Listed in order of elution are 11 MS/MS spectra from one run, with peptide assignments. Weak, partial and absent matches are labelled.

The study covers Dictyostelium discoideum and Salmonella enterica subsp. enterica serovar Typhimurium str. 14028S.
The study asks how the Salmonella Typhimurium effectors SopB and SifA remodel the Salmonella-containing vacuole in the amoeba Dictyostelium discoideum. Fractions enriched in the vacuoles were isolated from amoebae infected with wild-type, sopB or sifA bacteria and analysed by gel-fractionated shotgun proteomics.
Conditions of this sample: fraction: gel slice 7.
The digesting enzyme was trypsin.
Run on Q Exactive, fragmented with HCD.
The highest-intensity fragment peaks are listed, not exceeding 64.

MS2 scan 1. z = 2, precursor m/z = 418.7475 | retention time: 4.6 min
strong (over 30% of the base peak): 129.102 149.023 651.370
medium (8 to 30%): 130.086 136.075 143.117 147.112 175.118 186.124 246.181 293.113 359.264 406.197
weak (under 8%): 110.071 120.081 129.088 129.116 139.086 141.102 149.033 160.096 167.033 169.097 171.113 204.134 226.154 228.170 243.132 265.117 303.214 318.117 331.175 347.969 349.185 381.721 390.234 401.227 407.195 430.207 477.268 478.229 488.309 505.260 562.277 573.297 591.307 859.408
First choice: GKYEIVK, good, 95%
Order taken from the database: none
Peak assignments: {"147.112": "y1", "246.181": "y2", "359.264": "y3", "488.309": "y4", "651.370": "y5", "390.234": "y6^2", "186.124": "b2", "349.185": "b3", "478.229": "b4", "591.307": "b5", "129.102": "y1-H2O", "130.086": "y1-NH3", "228.170": "y2-H2O", "381.721": "y6-NH3^2", "169.097": "b2-NH3", "331.175": "b3-H2O", "573.297": "b5-H2O", "406.197": "internal YEI", "136.075": "immonium Y"}

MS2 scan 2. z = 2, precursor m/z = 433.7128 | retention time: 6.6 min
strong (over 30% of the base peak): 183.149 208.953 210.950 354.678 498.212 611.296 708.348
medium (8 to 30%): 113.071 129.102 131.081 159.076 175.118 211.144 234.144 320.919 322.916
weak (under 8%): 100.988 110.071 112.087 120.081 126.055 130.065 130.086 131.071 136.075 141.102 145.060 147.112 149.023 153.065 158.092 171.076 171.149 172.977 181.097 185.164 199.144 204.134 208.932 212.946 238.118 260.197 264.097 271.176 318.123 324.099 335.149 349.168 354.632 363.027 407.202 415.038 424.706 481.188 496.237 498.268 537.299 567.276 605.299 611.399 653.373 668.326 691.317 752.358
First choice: GTPIYC(+57.02)R, good, 90%
Order taken from the database: G1-T2
Peak assignments: {"175.118": "y1", "335.149": "y2", "498.212": "y3", "611.296": "y4", "708.348": "y5", "354.678": "y5^2", "159.076": "b2", "158.092": "y1-NH3", "318.123": "y2-NH3", "481.188": "y3-NH3", "691.317": "y5-NH3", "238.118": "b3-H2O", "131.081": "a2", "424.706": "prec-H2O^2", "183.149": "internal PI-CO", "211.144": "internal PI", "324.099": "internal YC(+57.02)", "112.087": "immonium R-NH3", "136.075": "immonium Y"}

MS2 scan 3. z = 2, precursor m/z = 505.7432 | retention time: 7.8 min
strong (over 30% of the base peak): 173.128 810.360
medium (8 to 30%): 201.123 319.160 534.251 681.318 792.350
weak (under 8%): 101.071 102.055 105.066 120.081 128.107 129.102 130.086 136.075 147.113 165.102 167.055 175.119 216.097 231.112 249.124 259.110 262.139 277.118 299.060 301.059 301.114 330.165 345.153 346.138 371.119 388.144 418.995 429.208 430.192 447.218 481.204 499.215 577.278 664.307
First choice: SIEFSQGDK, firm, 99%
Order taken from the database: S1-I2
Peak assignments: {"147.113": "y1", "262.139": "y2", "319.160": "y3", "447.218": "y4", "534.251": "y5", "681.318": "y6", "810.360": "y7", "201.123": "b2", "330.165": "b3", "129.102": "y1-H2O", "130.086": "y1-NH3", "429.208": "y4-H2O", "430.192": "y4-NH3", "792.350": "y7-H2O", "173.128": "a2", "216.097": "internal SQ", "249.124": "internal EF-CO", "277.118": "internal EF", "301.114": "internal QGD", "388.144": "internal SQGD", "101.071": "immonium Q", "102.055": "immonium E", "120.081": "immonium F"}

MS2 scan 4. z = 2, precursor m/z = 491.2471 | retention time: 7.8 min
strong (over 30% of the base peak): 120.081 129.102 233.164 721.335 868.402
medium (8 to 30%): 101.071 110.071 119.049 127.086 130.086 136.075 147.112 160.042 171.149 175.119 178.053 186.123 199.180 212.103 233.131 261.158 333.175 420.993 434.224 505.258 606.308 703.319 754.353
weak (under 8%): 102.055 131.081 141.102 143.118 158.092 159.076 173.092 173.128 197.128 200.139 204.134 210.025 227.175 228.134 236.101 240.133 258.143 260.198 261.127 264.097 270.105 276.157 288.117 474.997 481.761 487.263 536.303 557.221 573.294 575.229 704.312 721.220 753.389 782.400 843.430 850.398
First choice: IFDTATGEK, firm, 99%
Order taken from the database: none
Peak assignments: {"147.112": "y1", "276.157": "y2", "333.175": "y3", "434.224": "y4", "505.258": "y5", "606.308": "y6", "721.335": "y7", "868.402": "y8", "261.158": "b2", "129.102": "y1-H2O", "130.086": "y1-NH3", "258.143": "y2-H2O", "703.319": "y7-H2O", "704.312": "y7-NH3", "850.398": "y8-H2O", "233.164": "a2", "131.081": "internal TG-CO", "159.076": "internal TG", "173.092": "internal TA", "270.105": "internal DTA-H2O", "288.117": "internal DTA", "102.055": "immonium E", "120.081": "immonium F"}

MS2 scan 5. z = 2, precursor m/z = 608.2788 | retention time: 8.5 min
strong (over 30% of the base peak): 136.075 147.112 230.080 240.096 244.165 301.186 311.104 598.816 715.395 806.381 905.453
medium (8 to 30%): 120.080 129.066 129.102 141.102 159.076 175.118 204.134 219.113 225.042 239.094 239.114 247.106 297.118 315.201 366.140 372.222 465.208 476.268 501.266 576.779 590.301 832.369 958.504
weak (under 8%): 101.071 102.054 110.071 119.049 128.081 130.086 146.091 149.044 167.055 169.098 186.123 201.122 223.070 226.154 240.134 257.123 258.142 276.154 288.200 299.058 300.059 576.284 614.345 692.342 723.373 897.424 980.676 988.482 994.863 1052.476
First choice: YM(+15.99)VNSESIEK, good, 90%
Order taken from the database: S5-E6, S7-I8
Peak assignments: {"147.112": "y1", "276.154": "y2", "476.268": "y4", "692.342": "y6", "806.381": "y7", "905.453": "y8", "1052.476": "y9", "311.104": "b2", "129.102": "y1-H2O", "130.086": "y1-NH3", "258.142": "y2-H2O", "988.482": "y9-CH4SO", "247.106": "b2-CH4SO", "102.054": "immonium E", "136.075": "immonium Y"}

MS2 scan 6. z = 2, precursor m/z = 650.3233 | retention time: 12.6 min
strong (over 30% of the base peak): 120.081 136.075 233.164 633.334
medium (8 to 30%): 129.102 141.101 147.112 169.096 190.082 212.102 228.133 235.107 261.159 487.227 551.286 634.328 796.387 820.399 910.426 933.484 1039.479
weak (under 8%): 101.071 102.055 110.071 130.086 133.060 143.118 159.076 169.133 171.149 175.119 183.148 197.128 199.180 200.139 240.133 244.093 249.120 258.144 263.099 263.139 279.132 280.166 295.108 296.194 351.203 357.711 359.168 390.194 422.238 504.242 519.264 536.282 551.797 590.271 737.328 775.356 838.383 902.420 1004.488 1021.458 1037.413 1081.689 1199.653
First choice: FIENYPNFQK, firm, 98%
Order taken from the database: F1-I2, E3-N4, F8-Q9
Peak assignments: {"147.112": "y1", "422.238": "y3", "536.282": "y4", "633.334": "y5", "1039.479": "y8", "261.159": "b2", "504.242": "b4", "129.102": "y1-H2O", "130.086": "y1-NH3", "258.144": "y2-NH3", "233.164": "a2", "212.102": "internal PN", "244.093": "internal EN", "359.168": "internal PNF", "487.227": "internal PNFQ", "101.071": "immonium Q", "102.055": "immonium E", "120.081": "immonium F", "136.075": "immonium Y"}

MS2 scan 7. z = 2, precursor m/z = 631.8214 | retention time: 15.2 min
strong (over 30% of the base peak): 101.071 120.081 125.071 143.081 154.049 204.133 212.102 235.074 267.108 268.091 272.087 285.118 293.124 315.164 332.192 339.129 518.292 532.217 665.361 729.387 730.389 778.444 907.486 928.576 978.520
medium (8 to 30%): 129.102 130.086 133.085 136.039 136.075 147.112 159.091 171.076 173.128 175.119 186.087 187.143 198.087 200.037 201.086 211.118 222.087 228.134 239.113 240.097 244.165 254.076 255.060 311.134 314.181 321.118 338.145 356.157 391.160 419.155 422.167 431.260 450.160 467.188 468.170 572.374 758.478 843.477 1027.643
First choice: no reliable match

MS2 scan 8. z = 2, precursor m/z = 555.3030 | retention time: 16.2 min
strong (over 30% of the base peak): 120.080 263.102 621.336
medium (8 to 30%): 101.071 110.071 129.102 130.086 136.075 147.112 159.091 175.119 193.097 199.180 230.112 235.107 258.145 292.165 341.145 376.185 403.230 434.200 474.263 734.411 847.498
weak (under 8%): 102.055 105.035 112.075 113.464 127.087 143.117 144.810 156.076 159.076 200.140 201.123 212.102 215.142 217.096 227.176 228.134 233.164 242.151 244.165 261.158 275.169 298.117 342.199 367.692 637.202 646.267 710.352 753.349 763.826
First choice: FDLIFAGAQK, firm, 98%
Order taken from the database: F1-D2, G7-A8
Peak assignments: {"147.112": "y1", "275.169": "y2", "403.230": "y4", "474.263": "y5", "621.336": "y6", "734.411": "y7", "847.498": "y8", "263.102": "b2", "376.185": "b3", "129.102": "y1-H2O", "130.086": "y1-NH3", "258.145": "y2-NH3", "235.107": "a2", "199.180": "internal LI-CO", "227.176": "internal LI", "233.164": "internal IF-CO", "261.158": "internal IF", "342.199": "internal DLI", "101.071": "immonium Q", "120.080": "immonium F"}

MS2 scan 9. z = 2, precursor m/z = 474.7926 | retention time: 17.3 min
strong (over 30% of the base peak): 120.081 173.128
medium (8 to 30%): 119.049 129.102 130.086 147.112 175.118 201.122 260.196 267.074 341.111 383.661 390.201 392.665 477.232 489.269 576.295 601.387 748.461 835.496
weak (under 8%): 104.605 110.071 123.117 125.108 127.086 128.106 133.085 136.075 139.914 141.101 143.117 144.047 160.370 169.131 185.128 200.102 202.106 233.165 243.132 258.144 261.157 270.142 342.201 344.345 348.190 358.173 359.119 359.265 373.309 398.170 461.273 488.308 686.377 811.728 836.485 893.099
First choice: LSFLEVIK, firm, 98%
Order taken from the database: none
Peak assignments: {"147.112": "y1", "260.196": "y2", "359.265": "y3", "488.308": "y4", "601.387": "y5", "748.461": "y6", "835.496": "y7", "201.122": "b2", "348.190": "b3", "461.273": "b4", "129.102": "y1-H2O", "130.086": "y1-NH3", "173.128": "a2", "233.165": "internal FL-CO", "243.132": "internal LE", "261.157": "internal FL", "342.201": "internal LEV", "390.201": "internal FLE", "477.232": "internal SFLE", "489.269": "internal FLEV", "120.081": "immonium F"}

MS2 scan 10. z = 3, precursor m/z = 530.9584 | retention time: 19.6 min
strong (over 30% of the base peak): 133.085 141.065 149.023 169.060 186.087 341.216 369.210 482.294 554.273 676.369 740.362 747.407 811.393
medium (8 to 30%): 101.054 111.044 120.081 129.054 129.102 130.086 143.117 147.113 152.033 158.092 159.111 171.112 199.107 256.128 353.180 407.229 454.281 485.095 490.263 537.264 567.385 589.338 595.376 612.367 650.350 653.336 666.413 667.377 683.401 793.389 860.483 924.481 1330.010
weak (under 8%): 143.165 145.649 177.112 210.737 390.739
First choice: ANPTGLLLASVM(+15.99)M(+15.99)LK, firm, 99%
Order taken from the database: A1-N2, P3-L7, M13-L14
Peak assignments: {"147.113": "y1", "407.229": "y3", "554.273": "y4", "653.336": "y5", "740.362": "y6", "811.393": "y7", "924.481": "y8", "186.087": "b2", "667.377": "b7", "129.102": "y1-H2O", "130.086": "y1-NH3", "589.338": "y5-CH4SO", "676.369": "y6-CH4SO", "747.407": "y7-CH4SO", "793.389": "y7-H2O", "860.483": "y8-CH4SO", "169.060": "b2-NH3", "537.264": "b6-NH3", "650.350": "b7-NH3", "158.092": "a2", "256.128": "internal PTG", "369.210": "internal PTGL", "482.294": "internal PTGLL", "595.376": "internal PTGLLL"}

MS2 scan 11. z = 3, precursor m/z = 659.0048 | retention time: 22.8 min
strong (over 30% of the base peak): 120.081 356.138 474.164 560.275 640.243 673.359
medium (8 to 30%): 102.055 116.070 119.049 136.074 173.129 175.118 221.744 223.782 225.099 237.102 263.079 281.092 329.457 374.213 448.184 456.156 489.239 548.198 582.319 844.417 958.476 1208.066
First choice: unknown